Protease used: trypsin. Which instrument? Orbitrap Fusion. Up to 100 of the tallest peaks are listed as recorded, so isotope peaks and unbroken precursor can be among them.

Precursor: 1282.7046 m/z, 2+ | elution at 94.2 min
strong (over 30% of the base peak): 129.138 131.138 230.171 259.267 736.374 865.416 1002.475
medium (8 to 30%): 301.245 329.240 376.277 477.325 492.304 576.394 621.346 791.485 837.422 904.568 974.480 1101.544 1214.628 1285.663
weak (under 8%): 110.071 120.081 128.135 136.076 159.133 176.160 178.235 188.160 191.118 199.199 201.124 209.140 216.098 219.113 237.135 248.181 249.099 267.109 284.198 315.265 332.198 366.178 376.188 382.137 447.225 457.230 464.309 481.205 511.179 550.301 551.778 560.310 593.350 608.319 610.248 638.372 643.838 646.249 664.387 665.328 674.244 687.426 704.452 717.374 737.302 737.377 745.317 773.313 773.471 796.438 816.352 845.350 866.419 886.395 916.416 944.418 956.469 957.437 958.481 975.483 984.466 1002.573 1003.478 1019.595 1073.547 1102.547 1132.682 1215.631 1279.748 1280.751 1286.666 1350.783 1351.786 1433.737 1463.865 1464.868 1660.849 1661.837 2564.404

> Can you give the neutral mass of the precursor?
The calculation (m/z − 1.00728) × 2 returns 2563.395 Da.

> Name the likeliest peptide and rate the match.
  (+229.16)-VYEDEHVLAFLDISQVTK(+229.16) (near certain, 99%)

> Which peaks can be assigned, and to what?
110.071  H immonium
120.081  F immonium
128.135  reporter ion
129.138  reporter ion
131.138  reporter ion
136.076  Y immonium
191.118  internal AF-CO
201.124  internal IS
209.140  internal HV-CO
216.098  internal SQ
219.113  internal AF
230.171  whole tag
237.135  internal HV
249.099  internal EH-H2O
267.109  internal EH
284.198  internal VLA
301.245  a1+
329.240  b1+
332.198  internal LAF
366.178  internal EHV
376.188  internal FLD
376.277  y1+
382.137  internal DEH
447.225  internal AFLD
464.309  a2+
477.325  y2+
481.205  internal DEHV
492.304  b2+
511.179  internal EDEH
576.394  y3+
593.350  a3+
621.346  b3+
687.426  y4-NH3+
704.452  y4+
736.374  b4+
737.377  b4+ isotope
773.471  y5-H2O+
791.485  y5+
837.422  a5+
865.416  b5+
866.419  b5+ isotope
904.568  y6+
974.480  a6+
975.483  a6+ isotope
984.466  b6-H2O+
1002.475  b6+
1002.573  y7-NH3+
1003.478  b6+ isotope
1019.595  y7+
1073.547  a7+
1101.544  b7+
1102.547  b7+ isotope
1132.682  y8+
1214.628  b8+
1215.631  b8+ isotope
1279.748  y9+
1280.751  y9+ isotope
1285.663  b9+
1286.666  b9+ isotope
1350.783  y10+
1351.786  y10+ isotope
1463.865  y11+
1464.868  y11+ isotope
1660.849  b12+
2564.404  prec+

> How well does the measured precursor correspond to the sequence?
The theoretical m/z is 1282.7043, which gives an error of +0.3 ppm.